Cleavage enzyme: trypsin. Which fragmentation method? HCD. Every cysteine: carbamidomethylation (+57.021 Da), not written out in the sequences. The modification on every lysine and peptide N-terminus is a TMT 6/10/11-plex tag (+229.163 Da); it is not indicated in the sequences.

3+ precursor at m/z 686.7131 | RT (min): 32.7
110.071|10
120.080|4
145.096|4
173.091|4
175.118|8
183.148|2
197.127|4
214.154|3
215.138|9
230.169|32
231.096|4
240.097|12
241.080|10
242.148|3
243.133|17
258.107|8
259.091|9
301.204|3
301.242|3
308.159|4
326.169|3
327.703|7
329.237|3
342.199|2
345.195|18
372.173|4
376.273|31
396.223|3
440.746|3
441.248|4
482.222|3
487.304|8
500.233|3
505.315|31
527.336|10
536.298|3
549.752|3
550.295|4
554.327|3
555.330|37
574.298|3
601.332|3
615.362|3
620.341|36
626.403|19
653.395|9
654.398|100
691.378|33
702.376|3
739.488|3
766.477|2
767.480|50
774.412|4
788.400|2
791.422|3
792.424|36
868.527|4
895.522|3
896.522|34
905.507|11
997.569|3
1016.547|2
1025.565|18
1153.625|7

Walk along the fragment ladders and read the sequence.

For precursor m/z 686.7131 and charge 3+: neutral mass 2057.117 Da.

The y series is read from the C-terminus and starts from water plus a proton (19.018):
y1 376.273: +357.255 = K(+229.16)
y2 505.315: +129.042 = E
y3 620.341: +115.026 = D
y4 691.378: +71.037 = A
y5 792.424: +101.046 = T
y6 905.507: +113.083 = L/I
Spacing between the final y ion and MH+: 1152.62 = a gap, not read here

For the b series, read from the N-terminus and start from a proton (1.007):
b1 345.195: +344.188 = D with the terminal +229.16
b3 555.330: +210.135 = perhaps L/I + P (order unknown)
b4 654.398: +99.068 = V
b5 767.480: +113.082 = L/I
b6 896.522: +129.042 = E
b7 1025.565: +129.043 = E
b8 1153.625: +128.060 = Q

Result: D<210.135>VLEEQLTADEK, incomplete where a mass is shown. Read L as L or I.

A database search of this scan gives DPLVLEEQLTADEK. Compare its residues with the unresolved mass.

210.135: PL, 210.137 by calculation
The peptide's calculated mass is 2057.130 Da.

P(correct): 99%
What each peak is: internal TA-CO = 145.096 | internal TA = 173.091 | internal LT-H2O = 197.127 | internal QL-CO = 214.154 | internal LT = 215.138 | cleaved tag = 230.169 | internal EE-CO = 231.096 | internal EQ-H2O = 240.097 | internal EE-H2O = 241.080 | internal QL = 242.148 | internal LE = 243.133 | internal EQ = 258.107 | internal EE = 259.091 | internal VLE = 342.199 | b1 = 345.195 | internal LEE = 372.173 | y1 = 376.273 | y2-H2O = 487.304 | internal LEEQ = 500.233 | y2 = 505.315 | a3 = 527.336 | b3 = 555.330 | y3 = 620.341 | a4 = 626.403 | b4 = 654.398 | y4 = 691.378 | a5 = 739.488 | b5 = 767.480 | y5-H2O = 774.412 | y5 = 792.424 | a6 = 868.527 | b6 = 896.522 | y6 = 905.507 | a7 = 997.569 | y7-NH3 = 1016.547 | b7 = 1025.565 | b8 = 1153.625